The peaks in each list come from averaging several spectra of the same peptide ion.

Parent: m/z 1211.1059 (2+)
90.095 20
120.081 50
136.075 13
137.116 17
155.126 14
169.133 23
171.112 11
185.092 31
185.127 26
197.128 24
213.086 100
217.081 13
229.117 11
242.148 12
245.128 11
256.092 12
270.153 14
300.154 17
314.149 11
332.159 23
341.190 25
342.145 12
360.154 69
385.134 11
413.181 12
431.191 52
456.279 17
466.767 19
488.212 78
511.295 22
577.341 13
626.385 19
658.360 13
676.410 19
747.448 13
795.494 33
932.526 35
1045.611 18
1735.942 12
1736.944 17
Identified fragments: 120.081: immonium F; 136.075: immonium Y
Call: NGFAGY(carb)PVVTEENELVGIITGR(carb)
Conf.: 60%

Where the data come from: The sample was obtained from Escherichia coli. How were the ions fragmented? By HCD.